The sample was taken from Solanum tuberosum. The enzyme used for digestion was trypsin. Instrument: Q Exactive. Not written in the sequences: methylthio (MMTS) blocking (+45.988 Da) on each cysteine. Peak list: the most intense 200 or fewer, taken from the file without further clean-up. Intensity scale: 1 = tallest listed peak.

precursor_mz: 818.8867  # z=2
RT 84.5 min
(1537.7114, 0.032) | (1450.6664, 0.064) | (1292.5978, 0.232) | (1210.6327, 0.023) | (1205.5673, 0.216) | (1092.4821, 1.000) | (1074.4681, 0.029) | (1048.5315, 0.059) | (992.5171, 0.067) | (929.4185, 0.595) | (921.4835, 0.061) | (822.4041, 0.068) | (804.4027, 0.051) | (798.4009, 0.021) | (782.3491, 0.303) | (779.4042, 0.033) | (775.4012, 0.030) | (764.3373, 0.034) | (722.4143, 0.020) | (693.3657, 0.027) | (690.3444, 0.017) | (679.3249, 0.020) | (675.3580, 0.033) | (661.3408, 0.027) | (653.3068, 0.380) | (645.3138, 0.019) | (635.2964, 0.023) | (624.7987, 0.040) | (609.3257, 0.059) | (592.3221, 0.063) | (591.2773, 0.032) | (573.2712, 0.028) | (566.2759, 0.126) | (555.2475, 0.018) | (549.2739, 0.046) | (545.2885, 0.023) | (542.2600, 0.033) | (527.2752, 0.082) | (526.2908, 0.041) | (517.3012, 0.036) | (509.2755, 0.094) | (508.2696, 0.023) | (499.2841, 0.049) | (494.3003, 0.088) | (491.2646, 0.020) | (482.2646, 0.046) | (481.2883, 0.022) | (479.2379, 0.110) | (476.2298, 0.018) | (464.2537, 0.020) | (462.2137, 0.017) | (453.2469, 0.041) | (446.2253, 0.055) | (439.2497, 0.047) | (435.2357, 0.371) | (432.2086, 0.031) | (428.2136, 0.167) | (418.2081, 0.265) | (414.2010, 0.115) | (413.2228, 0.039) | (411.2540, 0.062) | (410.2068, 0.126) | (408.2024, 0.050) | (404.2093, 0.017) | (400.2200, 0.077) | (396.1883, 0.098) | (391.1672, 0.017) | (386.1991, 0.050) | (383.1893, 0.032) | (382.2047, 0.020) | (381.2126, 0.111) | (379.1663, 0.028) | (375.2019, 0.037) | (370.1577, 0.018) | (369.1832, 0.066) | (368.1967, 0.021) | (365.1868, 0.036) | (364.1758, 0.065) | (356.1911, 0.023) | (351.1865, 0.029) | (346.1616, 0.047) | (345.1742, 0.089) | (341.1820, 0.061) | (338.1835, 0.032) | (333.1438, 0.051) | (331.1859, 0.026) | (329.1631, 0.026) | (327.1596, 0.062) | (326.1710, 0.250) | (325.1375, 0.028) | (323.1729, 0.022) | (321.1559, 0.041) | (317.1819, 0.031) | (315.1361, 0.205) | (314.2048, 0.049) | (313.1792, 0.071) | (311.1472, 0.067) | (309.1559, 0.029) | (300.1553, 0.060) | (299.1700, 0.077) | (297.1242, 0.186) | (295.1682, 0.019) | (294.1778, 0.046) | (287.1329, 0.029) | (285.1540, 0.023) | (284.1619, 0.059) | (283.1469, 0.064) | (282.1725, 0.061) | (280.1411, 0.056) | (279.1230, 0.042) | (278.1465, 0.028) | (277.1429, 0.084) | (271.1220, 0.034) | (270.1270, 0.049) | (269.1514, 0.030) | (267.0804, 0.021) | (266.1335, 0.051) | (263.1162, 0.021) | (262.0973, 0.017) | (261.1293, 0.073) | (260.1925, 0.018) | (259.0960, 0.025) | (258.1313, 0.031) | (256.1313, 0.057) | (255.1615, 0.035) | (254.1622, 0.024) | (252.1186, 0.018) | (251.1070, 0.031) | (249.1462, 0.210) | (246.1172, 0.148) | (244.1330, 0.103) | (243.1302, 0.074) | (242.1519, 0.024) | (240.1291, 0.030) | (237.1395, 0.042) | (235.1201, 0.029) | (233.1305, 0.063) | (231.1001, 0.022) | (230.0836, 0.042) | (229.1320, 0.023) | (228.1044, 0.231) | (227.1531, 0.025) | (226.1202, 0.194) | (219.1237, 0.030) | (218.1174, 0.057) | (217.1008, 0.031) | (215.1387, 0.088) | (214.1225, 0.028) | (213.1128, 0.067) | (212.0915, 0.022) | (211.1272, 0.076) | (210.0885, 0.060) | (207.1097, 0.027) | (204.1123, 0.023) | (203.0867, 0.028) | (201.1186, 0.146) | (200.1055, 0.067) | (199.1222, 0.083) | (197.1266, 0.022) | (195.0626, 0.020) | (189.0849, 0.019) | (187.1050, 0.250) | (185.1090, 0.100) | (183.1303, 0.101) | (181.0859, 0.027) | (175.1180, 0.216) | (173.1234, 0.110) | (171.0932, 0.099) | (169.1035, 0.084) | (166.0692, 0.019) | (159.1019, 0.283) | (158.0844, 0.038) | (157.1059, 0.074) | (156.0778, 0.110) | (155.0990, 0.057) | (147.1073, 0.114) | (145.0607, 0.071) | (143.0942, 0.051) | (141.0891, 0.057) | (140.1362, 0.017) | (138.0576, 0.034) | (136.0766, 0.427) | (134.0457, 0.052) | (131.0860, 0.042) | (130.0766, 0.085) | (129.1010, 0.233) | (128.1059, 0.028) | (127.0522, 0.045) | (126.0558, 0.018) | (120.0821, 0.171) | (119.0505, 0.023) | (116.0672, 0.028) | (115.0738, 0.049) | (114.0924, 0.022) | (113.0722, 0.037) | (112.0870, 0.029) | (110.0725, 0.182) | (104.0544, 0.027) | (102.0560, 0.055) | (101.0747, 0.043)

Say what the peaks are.
175.12 is y1 +R | 338.18 is y2 +Y | 435.24 is y3 +P | 566.28 is y4 +M | 653.31 is y5 +S | 782.35 is y6 +E | 929.42 is y7 +F | 1092.48 is y8 +Y | 1205.57 is y9 +I | 1292.60 is y10 +S | 1450.67 is y12 +GT | 1537.71 is y13 +S | 187.11 is b2 +VS | 345.17 is b4 +GT | 432.21 is b5 +S | 545.29 is b6 +I | 321.16 is y2-NH3 | 418.21 is y3-NH3 | 635.30 is y5-H2O | 764.34 is y6-H2O | 1074.47 is y8-H2O | 226.12 is b3-H2O | 414.20 is b5-H2O | 690.34 is b7-H2O | 317.18 is a4 | 517.30 is a6 | 145.06 is int SG | 189.08 is int TS | 102.06 is imm. E | 104.05 is imm. M | 112.09 is imm. R-NH3 | 120.08 is imm. F | 136.08 is imm. Y

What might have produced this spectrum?
- VSGTSIYFESMPYR [99%]

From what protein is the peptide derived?
Serine hydroxymethyltransferase (KY290_012481, A0ABQ7W3M8), residues 214 to 227; it is shared, with other genes numbering 3.

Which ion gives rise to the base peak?
m/z 1092.4821 corresponds to y8, i.e. the last 8 residues (YFESMPYR), charge 1+.